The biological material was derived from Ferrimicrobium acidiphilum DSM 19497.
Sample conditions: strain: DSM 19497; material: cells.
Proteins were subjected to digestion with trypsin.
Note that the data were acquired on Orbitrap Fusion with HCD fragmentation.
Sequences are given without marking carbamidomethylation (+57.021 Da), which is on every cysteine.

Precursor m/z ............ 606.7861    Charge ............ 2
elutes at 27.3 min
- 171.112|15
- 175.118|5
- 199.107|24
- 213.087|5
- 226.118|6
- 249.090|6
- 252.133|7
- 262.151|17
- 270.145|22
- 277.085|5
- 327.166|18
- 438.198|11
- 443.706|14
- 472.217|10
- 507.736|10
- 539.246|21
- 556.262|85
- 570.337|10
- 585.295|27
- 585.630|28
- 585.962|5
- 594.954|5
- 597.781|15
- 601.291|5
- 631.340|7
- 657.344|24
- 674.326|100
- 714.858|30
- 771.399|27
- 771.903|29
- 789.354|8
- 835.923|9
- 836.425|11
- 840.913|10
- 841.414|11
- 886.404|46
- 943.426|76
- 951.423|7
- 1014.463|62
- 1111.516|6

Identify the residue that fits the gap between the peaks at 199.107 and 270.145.
The observed gap, 71.038, agrees with the residue mass of alanine (A), 71.037.

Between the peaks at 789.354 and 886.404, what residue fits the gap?
The gap equals 97.050 and corresponds to proline (P), which has a residue mass of 97.053.

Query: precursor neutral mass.
A neutral mass of 1211.558 Da follows from (m/z − 1.00728) × 2.

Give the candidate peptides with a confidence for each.
TPAGPN(deam)PWESR, almost certain, 99%

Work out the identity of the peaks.
674.326: y5
556.262: y10^2
943.426: y8
1014.463: y9
886.404: y7
199.107: b2
270.145: b3
539.246: b6
327.166: b4
262.151: y2
171.112: a2
597.781: p-H2O^2
443.706: y7^2
438.198: internal PAGPN(deam)
472.217: y8^2
507.736: y9^2
789.354: y6
252.133: b3-H2O
951.423: b9
226.118: internal PAG
1111.516: y10
175.118: y1
213.087: internal PN(deam)